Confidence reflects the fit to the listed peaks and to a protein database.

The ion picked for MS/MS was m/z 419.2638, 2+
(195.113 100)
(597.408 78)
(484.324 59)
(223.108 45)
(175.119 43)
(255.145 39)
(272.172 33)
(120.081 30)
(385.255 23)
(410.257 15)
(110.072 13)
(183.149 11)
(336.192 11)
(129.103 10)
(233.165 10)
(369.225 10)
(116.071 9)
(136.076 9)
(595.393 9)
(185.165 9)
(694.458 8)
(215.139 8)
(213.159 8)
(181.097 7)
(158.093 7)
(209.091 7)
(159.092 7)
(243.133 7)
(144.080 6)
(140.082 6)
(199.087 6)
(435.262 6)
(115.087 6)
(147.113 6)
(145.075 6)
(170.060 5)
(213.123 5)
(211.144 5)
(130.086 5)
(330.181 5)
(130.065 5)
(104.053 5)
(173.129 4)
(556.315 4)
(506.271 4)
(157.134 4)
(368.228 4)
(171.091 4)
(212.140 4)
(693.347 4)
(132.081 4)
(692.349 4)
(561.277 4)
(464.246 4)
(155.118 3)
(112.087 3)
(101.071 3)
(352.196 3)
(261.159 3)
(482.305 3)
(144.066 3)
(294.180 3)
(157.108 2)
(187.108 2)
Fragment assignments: y(1) at 175.12, y(2)-NH3 at 255.15, y(2) at 272.17, parent-H2O^2 at 410.26, y(3) at 369.23, y(5) at 595.39, a(2) at 215.14, y(1)-NH3 at 158.09, b(2) at 243.13, imm(R-NH3) at 112.09, y(3)-NH3 at 352.20, y(4) at 482.31, y(1)-H2O at 157.11
Proposed sequence: LEILPPR
Match probability: 0.95
Mods: none
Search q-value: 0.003
Organism: Neurospora crassa
Order taken from the database: L1-E2

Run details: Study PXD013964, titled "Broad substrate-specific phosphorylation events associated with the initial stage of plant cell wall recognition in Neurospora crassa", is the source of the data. The sample material stems from Neurospora crassa. Sample details: strain: FGSC 2489; genotype: wild type; medium: Vogel's salts, pre-grown on 2% sucrose; treatment: glucomannodextrins; dose: 2 mM; time: 2 minute. The digest was prepared with trypsin. For these measurements the instrument was Q Exactive.